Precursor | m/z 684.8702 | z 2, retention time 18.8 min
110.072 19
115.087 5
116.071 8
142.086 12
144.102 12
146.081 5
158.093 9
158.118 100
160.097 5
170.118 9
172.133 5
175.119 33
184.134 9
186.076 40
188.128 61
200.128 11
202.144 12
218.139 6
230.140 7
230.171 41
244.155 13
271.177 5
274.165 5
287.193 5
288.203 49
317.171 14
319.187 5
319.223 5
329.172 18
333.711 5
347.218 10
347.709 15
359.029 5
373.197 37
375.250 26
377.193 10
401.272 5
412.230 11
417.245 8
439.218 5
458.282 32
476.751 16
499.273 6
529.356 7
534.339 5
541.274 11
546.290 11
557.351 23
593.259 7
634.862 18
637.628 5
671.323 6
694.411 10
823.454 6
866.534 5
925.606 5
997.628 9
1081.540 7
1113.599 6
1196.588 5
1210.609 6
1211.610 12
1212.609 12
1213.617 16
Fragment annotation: y1 +R 175.119, y2 +I 288.203, y3 +E 417.245, y4 +E 546.290, b1 +[TMT6plex]-K[Succinyl] 458.282, b2 +V 557.351, b3 +H 694.411, b4 +E 823.454, b4++ 412.230, b5++ +E 476.751, b6 +E 1081.540, b6++ 541.274, y1-NH3 158.093, y2-NH3 271.177, a2 529.356, immonium H 110.072, intact tag 230.171
Peptide: [TMT6plex]-K[Succinyl]VHEEEIR
How sure: high
Mass error: +0.8 ppm
Taxon: Mus musculus
Order not shown by the fragments: none

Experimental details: The material is from Mus musculus. Recorded for this sample: strain: C57BL/6 background; material: tibialis anterior muscle; health: mixed: healthy and Duchenne muscular dystrophy models; time: 80 weeks of age; multiplexed genotypes: wild type, mdx, mdx52 (3 mice each); fraction: IEF fraction 44. Digested with trypsin. The peptide ions were fragmented by HCD; the mass spectrometer was Q Exactive.